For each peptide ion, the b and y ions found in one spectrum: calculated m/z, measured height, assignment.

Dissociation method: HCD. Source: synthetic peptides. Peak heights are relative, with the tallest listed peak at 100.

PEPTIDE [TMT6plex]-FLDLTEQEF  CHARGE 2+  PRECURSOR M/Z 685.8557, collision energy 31
166.0863 29 y1
377.2386 10 b1
423.1874 5 y3
490.3227 13 b2
605.3496 87 b3
718.4337 81 b4
819.4814 91 b5
948.5240 100 b6
1076.5825 42 b7
1205.6251 10 b8

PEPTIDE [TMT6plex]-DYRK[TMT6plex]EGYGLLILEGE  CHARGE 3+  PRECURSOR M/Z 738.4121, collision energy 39
148.0604 39 y1
205.0819 33 y2
334.1245 3 y3
345.1971 30 b1
447.2086 1 y4
511.3134 2 b4^2
575.8347 10 b5^2
604.3454 3 b6^2
664.3616 3 b3
685.8771 7 b7^2
714.3878 61 b8^2
770.9298 100 b9^2
827.4719 66 b10^2
884.0139 15 b11^2
940.5559 2 b12^2
1540.8524 1 b9
1653.9365 1 b10

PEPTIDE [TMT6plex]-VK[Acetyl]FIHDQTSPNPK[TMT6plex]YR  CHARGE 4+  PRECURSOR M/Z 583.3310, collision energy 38
175.1190 25 y1
250.1757 23 b2^2
323.7099 3 b3^2
329.2386 15 b1
338.1823 5 y2
396.7501 12 y4^2
448.7814 20 b5^2
453.7716 2 y5^2
499.3441 80 b2
502.2979 29 y6^2
506.2949 41 b6^2
524.6091 34 y11^3
545.8140 23 y7^2
562.3038 2 y12^3
570.3242 16 b7^2
596.3378 36 y8^2
620.8480 7 b8^2
646.4125 100 b3
660.3671 53 y9^2
664.3640 6 b9^2
665.0472 2 b13^3
668.0284 7 y14^3
717.8806 84 y10^2
719.4017 12 b14^3
759.4966 55 b4
769.9119 2 b11^2
786.4100 27 y11^2
792.4929 5 y4
842.9520 4 y12^2
896.5555 1 b5
906.5359 1 y5
916.4863 4 y13^2
1003.5886 8 y6
1011.5825 2 b6
1090.6206 4 y7
1191.6683 3 y8
1319.7269 2 y9

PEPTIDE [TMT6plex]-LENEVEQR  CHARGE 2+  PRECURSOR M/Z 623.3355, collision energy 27
175.1190 21 y1
303.1775 100 y2
343.2543 12 b1
432.2201 2 y3
472.2969 11 b2
531.2885 16 y4
586.3398 5 b3
660.3311 2 y5
715.3824 23 b4
774.3741 9 y6
814.4508 18 b5
903.4166 9 y7
943.4934 53 b6
1071.5520 8 b7